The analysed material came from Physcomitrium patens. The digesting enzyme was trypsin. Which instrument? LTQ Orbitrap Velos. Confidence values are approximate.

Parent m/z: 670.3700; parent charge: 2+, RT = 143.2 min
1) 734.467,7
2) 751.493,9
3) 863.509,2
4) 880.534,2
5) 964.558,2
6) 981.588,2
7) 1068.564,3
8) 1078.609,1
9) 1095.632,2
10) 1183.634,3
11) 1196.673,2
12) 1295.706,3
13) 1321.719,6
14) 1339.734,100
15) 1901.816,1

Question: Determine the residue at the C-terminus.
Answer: Arginine, symbol R.

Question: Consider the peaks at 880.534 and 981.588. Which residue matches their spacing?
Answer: Here the gap is 101.054, a match for threonine (T) with its residue mass of 101.048.

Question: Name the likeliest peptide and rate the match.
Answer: [+42.0106]-TTNTEPLLRPR
Confidence: 99%
Competing matches: nothing close

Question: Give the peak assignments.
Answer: 734.47 -> y6-NH3; 751.49 -> y6; 863.51 -> y7-NH3; 880.53 -> y7; 964.56 -> y8-NH3; 981.59 -> y8; 1068.56 -> b9; 1078.61 -> y9-NH3; 1095.63 -> y9; 1196.67 -> y10; 1339.73 -> parent

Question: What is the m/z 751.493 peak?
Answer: The identity of the m/z 751.493 peak is y6: the last 6 residues (PLLRPR), charge 1+.